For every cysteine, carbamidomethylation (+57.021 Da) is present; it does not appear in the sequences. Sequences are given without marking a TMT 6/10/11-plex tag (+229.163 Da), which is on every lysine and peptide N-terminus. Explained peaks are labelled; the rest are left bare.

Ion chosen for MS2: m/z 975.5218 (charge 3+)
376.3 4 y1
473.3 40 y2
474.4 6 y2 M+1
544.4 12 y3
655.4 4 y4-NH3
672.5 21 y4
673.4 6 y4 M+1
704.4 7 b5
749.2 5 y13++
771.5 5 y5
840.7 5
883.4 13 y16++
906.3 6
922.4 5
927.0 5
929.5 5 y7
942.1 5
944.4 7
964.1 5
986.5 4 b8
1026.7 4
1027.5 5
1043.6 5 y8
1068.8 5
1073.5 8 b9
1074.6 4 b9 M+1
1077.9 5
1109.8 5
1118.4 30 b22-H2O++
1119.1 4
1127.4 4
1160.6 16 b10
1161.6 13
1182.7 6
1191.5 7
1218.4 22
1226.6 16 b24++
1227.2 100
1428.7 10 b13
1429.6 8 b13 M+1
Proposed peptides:
1. GTSQTPNASSPGNPTALANGTVQAPK - 0.99
Mods: only the fixed ones
Formula: C118[13C]8H208N34[15N]2O43
Precursor error: +1.0 ppm
Matched intensity: 51%
Bonds covered: 12 of 25
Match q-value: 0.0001
Protein's organism: Homo sapiens
Neutral mass: 2923.544 Da
Residues whose order the peaks leave open: G1-T5, P6-A8, P11-N13, P14-A18, G20-T21

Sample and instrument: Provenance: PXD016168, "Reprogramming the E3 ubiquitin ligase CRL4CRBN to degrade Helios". Sample: Homo sapiens. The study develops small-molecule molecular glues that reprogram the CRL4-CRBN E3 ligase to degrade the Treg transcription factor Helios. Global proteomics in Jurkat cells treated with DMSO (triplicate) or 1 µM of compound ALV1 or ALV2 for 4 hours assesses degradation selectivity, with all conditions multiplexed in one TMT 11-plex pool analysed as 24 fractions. Experimental condition: run type: fraction series; strain: Jurkat; material: cells; health: T-cell acute lymphoblastic leukemia cell line; time: 4 hours; tmt channels: vehicle (DMSO) x3, ALV1 1 µM, ALV2 1 µM; fraction: 3. Digested with trypsin. Instrument = Orbitrap Fusion Lumos; fragmentation = CID. MS2 resolution: low (0.5 m/z tolerance).